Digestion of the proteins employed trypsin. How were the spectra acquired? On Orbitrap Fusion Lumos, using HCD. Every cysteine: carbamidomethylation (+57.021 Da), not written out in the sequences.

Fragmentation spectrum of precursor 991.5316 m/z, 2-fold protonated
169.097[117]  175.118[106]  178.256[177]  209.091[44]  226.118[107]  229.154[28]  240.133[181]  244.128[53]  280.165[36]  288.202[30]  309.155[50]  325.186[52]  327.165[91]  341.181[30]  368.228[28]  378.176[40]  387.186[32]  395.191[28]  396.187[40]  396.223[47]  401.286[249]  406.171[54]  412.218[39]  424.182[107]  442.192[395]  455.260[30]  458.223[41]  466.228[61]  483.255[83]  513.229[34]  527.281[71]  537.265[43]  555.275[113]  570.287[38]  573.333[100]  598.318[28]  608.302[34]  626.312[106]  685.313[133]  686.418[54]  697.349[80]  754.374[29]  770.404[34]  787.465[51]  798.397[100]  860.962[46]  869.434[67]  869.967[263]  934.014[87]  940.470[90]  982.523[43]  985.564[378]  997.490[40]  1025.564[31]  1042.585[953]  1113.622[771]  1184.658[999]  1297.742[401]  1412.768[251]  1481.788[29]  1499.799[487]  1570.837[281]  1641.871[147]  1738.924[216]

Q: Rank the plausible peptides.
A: DKPAASDIAAGPTTLGDLLR
Confidence: high

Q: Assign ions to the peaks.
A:
y1 175.12
y2 288.20
y3 401.29
y5 573.33
y6 686.42
y7 787.47
y9 985.56
y10 1042.59
y11 1113.62
y12 1184.66
y13 1297.74
y14 1412.77
y15 1499.80
y16 1570.84
y17 1641.87
y18 1738.92
y18^2+ 869.97
y19^2+ 934.01
b2 244.13
b3 341.18
b4 412.22
b5 483.26
b6 570.29
b7 685.31
b8 798.40
b9 869.43
b10 940.47
b11 997.49
y10-NH3 1025.56
y15-H2O 1481.79
y18-H2O^2+ 860.96
b2-H2O 226.12
b4-NH3 395.19
b5-NH3 466.23
a5 455.26
a8 770.40
parent-H2O^2+ 982.52
internal PA 169.10
internal PAA 240.13
internal PAAS 327.17
internal KPAA 368.23
internal ASDI 387.19
internal PAASD 442.19
internal PAASDI 555.28

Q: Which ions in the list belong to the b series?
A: b2, b3, b4, b5, b6, b7, b8, b9, b10 and b11.

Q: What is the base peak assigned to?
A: That's y12 at m/z 1184.658, in other words the last 12 residues (AAGPTTLGDLLR), charge 1+.

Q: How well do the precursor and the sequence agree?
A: The expected m/z is 991.5313, making the error +0.3 ppm.